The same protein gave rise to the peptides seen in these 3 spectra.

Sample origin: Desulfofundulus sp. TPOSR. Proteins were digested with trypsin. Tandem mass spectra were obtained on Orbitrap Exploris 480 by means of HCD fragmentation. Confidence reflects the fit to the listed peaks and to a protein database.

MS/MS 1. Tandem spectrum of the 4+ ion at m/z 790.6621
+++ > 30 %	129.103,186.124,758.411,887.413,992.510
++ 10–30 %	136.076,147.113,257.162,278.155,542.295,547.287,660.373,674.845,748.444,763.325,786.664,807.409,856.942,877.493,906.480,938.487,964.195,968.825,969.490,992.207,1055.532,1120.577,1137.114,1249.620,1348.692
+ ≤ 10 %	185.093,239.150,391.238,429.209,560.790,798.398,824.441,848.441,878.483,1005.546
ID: GKAGDITEDPATKDLTVVVEDQETQKLMK [99%]
Explained peaks:
147.11: y1
278.16: y2
391.24: y3
748.44: y6
877.49: y7
1005.55: y8
1120.58: y9
560.79: y9 2+
1249.62: y10
1348.69: y11
674.85: y11 2+
824.44: y14 2+
938.49: y16 2+
1137.11: y20 2+
758.41: y20 3+
186.12: b2
257.16: b3
429.21: b5
542.30: b6
887.41: b9
807.41: b16 2+
856.94: b17 2+
906.48: b18 2+
129.10: y1-H2O
239.15: b3-H2O
798.40: b16-H2O 2+
848.44: b17-NH3 2+

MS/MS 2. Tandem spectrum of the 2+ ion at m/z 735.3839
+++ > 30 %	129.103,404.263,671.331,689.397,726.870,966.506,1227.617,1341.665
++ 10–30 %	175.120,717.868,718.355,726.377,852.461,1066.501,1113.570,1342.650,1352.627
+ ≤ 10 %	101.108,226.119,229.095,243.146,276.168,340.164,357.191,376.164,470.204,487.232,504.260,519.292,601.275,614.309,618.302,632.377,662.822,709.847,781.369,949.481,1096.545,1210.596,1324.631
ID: KNNFNYGLDKTR [99%]
Explained peaks:
175.12: y1
276.17: y2
404.26: y3
519.29: y4
632.38: y5
689.40: y6
852.46: y7
966.51: y8
1113.57: y9
1227.62: y10
614.31: y10 2+
1341.67: y11
671.33: y11 2+
243.15: b2
357.19: b3
504.26: b4
618.30: b5
781.37: b6
1066.50: b9
949.48: y8-NH3
1096.55: y9-NH3
1210.60: y10-NH3
1324.63: y11-NH3
662.82: y11-NH3 2+
226.12: b2-NH3
340.16: b3-NH3
487.23: b4-NH3
601.28: b5-NH3
101.11: a1
726.38: p-H2O 2+
726.87: p-NH3 2+
229.10: int NN
376.16: int NNF

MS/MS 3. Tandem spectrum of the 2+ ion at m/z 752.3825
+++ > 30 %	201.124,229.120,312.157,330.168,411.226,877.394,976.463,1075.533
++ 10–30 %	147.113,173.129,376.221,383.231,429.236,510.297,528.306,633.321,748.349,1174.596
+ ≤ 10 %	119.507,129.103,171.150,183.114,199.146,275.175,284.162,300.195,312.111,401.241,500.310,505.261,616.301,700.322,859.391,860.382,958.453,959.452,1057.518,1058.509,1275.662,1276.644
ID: DLTVVVEDQETQK [99%]
Explained peaks:
147.11: y1
275.18: y2
376.22: y3
505.26: y4
633.32: y5
748.35: y6
877.39: y7
976.46: y8
1075.53: y9
1174.60: y10
229.12: b2
330.17: b3
429.24: b4
528.31: b5
129.10: y1-H2O
616.30: y5-NH3
859.39: y7-H2O
958.45: y8-H2O
1057.52: y9-H2O
1058.51: y9-NH3
312.16: b3-H2O
411.23: b4-H2O
510.30: b5-H2O
201.12: a2
401.24: a4
500.31: a5
171.15: int VV-CO
199.15: int VV
300.20: int TVV

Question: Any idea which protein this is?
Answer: Quinone-modifying oxidoreductase subunit QmoA (SAMN02745219_03059, A0A1M6L541, Desulfofundulus thermosubterraneus).

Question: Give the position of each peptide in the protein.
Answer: KNNFNYGLDKTR (120-131), GKAGDITEDPATKDLTVVVEDQETQKLMK (312-340), DLTVVVEDQETQK (325-337).

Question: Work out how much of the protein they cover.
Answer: They cover 41 of 413 residues (10%).